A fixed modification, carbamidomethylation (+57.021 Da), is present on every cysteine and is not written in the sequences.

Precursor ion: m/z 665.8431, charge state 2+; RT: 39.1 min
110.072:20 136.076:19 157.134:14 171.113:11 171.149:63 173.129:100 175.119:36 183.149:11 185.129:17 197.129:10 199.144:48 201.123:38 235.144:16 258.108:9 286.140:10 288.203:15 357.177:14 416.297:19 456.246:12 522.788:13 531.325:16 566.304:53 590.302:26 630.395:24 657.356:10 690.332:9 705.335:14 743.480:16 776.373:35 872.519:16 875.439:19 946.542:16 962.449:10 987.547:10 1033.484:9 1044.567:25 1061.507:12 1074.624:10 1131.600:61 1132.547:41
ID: VVVAVDDSELER 90%
Chemical formula: C56H95N15O22
Theoretical neutral mass: 1329.6776 Da
Explained intensity: 24%
Bonds covered: 4 of 11
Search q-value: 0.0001
Protein's organism: Frankia alni
What each peak is: y1 175.119 | y8 962.449 | y9 1033.484 | y10 1132.547 | b2 199.144 | a2 171.149 | internal-AVD 286.140

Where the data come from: The material is from Frankia alni ACN14a. Experimental condition: strain: ACN14a. Enzymatic digestion was performed using trypsin. Data were collected on Q Exactive.